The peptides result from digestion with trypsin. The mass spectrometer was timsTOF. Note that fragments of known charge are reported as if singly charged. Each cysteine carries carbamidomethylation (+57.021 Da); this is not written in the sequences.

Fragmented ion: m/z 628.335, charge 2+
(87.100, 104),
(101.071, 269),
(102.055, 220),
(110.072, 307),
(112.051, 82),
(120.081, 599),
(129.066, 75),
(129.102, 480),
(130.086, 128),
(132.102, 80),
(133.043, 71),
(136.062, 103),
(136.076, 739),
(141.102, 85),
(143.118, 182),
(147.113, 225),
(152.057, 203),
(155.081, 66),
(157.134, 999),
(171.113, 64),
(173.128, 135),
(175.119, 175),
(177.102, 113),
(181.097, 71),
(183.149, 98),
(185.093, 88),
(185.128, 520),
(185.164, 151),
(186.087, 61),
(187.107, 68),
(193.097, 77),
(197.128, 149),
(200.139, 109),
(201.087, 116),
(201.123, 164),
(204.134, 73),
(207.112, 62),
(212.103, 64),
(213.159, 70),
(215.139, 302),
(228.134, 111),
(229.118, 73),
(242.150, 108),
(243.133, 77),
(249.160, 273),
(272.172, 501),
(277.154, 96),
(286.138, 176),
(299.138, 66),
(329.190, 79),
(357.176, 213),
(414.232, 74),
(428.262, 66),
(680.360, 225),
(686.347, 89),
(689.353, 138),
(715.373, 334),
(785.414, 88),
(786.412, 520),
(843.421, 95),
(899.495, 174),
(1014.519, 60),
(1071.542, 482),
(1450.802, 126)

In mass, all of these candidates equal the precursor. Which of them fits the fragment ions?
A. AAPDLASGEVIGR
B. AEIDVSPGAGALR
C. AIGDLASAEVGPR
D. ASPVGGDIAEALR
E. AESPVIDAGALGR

C - AIGDLASAEVGPR.

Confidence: firm
Matched peaks: 102.055 = immonium E, 157.134 = a2, 175.119 = y1, 185.128 = b2, 242.150 = b3, 272.172 = y2, 286.138 = int. IGD, 329.190 = y3, 357.176 = b4, 428.262 = y4, 715.373 = y7, 786.412 = y8, 899.495 = y9, 1014.519 = y10, 1071.542 = y11